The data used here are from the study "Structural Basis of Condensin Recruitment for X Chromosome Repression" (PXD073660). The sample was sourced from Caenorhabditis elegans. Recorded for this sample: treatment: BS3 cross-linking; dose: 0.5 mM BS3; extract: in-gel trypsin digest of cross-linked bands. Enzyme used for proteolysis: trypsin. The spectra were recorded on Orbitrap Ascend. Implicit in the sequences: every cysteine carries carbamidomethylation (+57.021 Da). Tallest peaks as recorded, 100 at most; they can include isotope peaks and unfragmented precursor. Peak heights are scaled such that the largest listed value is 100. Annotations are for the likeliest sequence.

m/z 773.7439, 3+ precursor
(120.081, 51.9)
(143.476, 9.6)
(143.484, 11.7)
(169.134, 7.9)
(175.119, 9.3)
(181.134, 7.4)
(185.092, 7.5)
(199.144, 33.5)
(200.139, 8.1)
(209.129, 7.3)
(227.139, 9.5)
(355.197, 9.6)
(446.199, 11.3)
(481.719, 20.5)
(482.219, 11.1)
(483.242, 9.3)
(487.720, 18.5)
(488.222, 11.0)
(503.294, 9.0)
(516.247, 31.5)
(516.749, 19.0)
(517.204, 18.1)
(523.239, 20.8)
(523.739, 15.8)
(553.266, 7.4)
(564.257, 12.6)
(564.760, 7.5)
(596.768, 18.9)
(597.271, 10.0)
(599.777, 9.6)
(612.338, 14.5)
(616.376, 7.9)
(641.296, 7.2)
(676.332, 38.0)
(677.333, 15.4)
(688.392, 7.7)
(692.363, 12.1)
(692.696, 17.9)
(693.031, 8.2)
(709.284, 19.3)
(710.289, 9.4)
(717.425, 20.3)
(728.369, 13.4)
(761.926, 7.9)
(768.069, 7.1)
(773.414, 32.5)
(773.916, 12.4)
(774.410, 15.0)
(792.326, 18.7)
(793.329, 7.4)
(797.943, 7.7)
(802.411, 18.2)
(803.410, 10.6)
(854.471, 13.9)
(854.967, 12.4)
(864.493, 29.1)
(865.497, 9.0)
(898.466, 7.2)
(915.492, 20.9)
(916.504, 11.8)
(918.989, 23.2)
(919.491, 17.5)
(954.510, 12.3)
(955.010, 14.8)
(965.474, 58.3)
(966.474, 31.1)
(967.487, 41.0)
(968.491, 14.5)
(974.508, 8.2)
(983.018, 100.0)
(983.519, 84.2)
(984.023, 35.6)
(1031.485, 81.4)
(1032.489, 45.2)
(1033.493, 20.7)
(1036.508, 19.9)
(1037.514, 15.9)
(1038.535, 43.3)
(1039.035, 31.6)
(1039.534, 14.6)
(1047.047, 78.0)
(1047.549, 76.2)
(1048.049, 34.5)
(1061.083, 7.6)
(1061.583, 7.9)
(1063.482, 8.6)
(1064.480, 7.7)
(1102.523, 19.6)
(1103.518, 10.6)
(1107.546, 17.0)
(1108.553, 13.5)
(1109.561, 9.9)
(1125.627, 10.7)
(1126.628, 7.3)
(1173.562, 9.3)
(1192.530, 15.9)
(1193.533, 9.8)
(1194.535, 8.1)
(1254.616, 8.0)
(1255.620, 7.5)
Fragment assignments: 175.119 [y1]; 503.294 [y5]; 616.376 [y6]; 717.425 [y7]; 864.493 [y8]; 688.392 [y12++]; 761.926 [y13++]; 854.471 [y15++]; 918.989 [y16++]; 954.510 [y17++]; 983.018 [y18++]; 1047.047 [y19++]; 227.139 [b2]; 355.197 [b3]; 728.369 [b13++]; 974.508 [y18-NH3++]; 1038.535 [y19-NH3++]; 209.129 [b2-H2O]; 199.144 [a2]; 768.069 [prec-NH3+++]; 120.081 [imm(F)]; 854.967 [y15++ iso1]; 865.497 [y8 iso1]; 919.491 [y16++ iso1]; 955.010 [y17++ iso1]; 983.519 [y18++ iso1]; 984.023 [y18++ iso2]; 1039.035 [y19-NH3++ iso1]; 1039.534 [y19-NH3++ iso2]; 1047.549 [y19++ iso1]; 1048.049 [y19++ iso2]
Leading candidate: [Acetyl]-AIQGAENAFRQNLFTLTAGVR
Confidence: 0.65
Could also be: another sequence or form (0.35)